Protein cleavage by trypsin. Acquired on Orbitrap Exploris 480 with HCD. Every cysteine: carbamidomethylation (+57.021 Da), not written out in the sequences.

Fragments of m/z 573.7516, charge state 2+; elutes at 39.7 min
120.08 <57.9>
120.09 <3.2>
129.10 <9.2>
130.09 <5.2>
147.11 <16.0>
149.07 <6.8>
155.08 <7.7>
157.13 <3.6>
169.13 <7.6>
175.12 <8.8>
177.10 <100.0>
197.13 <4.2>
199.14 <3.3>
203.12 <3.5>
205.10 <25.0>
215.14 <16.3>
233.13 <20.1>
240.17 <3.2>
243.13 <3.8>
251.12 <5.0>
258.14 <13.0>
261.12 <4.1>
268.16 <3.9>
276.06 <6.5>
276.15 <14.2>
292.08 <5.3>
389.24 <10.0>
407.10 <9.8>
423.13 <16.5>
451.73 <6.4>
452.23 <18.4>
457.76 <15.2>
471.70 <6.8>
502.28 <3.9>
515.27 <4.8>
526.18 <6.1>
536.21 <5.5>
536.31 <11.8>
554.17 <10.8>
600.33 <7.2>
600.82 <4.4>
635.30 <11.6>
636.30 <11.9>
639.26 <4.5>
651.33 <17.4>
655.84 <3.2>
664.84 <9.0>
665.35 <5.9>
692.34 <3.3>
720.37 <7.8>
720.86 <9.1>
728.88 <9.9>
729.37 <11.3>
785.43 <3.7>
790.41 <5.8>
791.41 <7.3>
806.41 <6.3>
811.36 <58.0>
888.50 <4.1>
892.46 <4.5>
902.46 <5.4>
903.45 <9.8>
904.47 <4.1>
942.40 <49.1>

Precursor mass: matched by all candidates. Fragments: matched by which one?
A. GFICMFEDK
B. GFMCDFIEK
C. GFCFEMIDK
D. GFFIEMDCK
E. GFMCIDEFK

Choice B (GFMCDFIEK). Ion types: b and y; matched: 4 for A, 9 for B, 5 for C, 4 for D and 6 for E.

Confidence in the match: 99%
Assignments: 147.11 -> y1 +K | 276.15 -> y2 +E | 389.24 -> y3 +I | 536.31 -> y4 +F | 651.33 -> y5 +D | 811.36 -> y6 +C | 942.40 -> y7 +M | 471.70 -> y7^2+ | 205.10 -> b2 +GF | 129.10 -> y1-H2O | 130.09 -> y1-NH3 | 258.14 -> y2-H2O | 177.10 -> a2 | 215.14 -> int(IE-CO) | 243.13 -> int(IE) | 276.06 -> int(CD) | 292.08 -> int(MC) | 407.10 -> int(MCD) | 423.13 -> int(CDF) | 536.21 -> int(CDFI) | 554.17 -> int(FMCD) | 120.08 -> imm F